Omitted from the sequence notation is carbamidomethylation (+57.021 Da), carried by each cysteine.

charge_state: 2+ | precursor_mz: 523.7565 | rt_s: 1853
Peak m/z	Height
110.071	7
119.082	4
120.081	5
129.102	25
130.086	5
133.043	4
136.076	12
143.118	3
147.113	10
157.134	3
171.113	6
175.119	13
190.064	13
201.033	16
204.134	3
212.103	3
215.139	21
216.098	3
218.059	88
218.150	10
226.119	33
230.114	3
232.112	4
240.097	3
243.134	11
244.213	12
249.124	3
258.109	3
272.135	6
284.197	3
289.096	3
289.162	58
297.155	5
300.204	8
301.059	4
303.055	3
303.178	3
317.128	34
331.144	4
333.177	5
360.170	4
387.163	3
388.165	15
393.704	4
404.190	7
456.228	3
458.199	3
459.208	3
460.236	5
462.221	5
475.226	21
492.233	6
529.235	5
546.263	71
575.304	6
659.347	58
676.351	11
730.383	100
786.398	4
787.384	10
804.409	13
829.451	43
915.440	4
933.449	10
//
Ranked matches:
1) GCVAIAADNR (very strong, 99%)
Chemical formula: C41H71N15O15S
Calculated monoisotopic mass: 1045.4975 Da
Cleavages seen: 8 of 9
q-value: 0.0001
Protein: Proteasome subunit beta (EHI_049330, C4LUD5)
Position in protein: 20-29
Organism: Entamoeba histolytica
Measured neutral mass: 1045.498 Da
Fragment matches:
133.043  imm(C(cam))
143.118  internal-VA-CO
171.113  internal-VA
175.119  y_1
190.064  a_2
218.059  b_2
258.109  internal-AAD
272.135  y_2-NH3
284.197  internal-VAI
289.162  y_2
317.128  b_3
331.144  internal-CVA
360.170  a_4
387.163  y_3-NH3
388.165  b_4
404.190  y_3
458.199  y_4-NH3
475.226  y_4
529.235  y_5-NH3
546.263  y_5
659.347  y_6
730.383  y_7
829.451  y_8

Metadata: The material is from Entamoeba histolytica HM-1:IMSS. Experimental condition: strain: HM-1:IMSS; material: trophozoites; genotype: empty vector (pEhEx-HA mock); treatment: DSP crosslinking; medium: BIS medium; extract: anti-HA co-immunoprecipitation eluate. Proteins were subjected to digestion with trypsin. Analysis was carried out on Orbitrap Fusion Lumos.